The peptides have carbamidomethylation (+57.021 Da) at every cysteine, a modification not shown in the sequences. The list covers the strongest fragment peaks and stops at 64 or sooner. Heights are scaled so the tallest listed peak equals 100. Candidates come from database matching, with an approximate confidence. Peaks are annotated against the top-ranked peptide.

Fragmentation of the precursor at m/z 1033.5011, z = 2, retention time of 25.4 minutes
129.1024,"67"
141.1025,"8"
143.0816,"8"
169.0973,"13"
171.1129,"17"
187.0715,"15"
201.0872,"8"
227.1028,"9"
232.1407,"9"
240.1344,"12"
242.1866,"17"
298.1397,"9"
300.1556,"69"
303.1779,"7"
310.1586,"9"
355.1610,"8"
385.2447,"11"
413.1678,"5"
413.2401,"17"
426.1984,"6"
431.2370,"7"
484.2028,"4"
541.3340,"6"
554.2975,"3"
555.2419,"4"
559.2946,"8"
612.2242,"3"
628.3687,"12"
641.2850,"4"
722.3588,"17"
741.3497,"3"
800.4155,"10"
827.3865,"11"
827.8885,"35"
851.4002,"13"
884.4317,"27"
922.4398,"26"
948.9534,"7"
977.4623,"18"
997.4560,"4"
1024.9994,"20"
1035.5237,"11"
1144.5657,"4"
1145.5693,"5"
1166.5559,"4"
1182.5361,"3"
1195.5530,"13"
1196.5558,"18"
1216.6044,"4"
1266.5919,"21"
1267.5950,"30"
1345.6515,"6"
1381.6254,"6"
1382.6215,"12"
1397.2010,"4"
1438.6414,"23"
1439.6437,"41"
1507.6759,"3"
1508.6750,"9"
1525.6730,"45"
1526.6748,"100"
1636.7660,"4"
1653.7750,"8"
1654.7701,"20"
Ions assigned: 232.1407 -> y2 +GR, 303.1779 -> y3 +A, 431.2370 -> y4 +Q, 559.2946 -> y5 +Q, 722.3588 -> y6 +Y, 851.4002 -> y7 +E, 922.4398 -> y8 +A, 1035.5237 -> y9 +I, 1195.5530 -> y10 +C, 1266.5919 -> y11 +A, 1381.6254 -> y12 +D, 1438.6414 -> y13 +G, 1525.6730 -> y14 +S, 1653.7750 -> y15 +K, 827.3865 -> y15^2, 171.1129 -> b2 +IG, 300.1556 -> b3 +E, 413.2401 -> b4 +L, 541.3340 -> b5 +K, 628.3687 -> b6 +S, 800.4155 -> b8 +GD, 1144.5657 -> b11 +ACI, 385.2447 -> a4, 1024.9994 -> precursor-17^2, 187.0715 -> internal-GE, 201.0872 -> internal-AE, 242.1866 -> internal-LK, 1145.5693 -> b11+i, 1196.5558 -> y10+i, 1267.5950 -> y11+i
Assignment: IGELKSGDACIAEYQQAGR
Match confidence: 99%
Not ruled out: none
Share of listed intensity explained: 50%; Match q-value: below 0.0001; Protein: Bifunctional ligase/repressor BirA (birA, P06709)

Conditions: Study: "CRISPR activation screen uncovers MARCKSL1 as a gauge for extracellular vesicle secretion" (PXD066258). Sample: Homo sapiens. The study asks how cells balance plasma membrane budding and late endosome fusion in extracellular vesicle release, following up a CRISPRa screen that identified MARCKSL1 as a regulator of CD63 surface display. These runs are gel bands from TurboID proximity biotinylation pull-downs used to find MARCKSL1 interaction partners in human cells. TurboID streptavidin pull-down gel bands; reduction, alkylation, in-gel trypsin digestion. The peptides result from digestion with trypsin. The fragments were produced by HCD.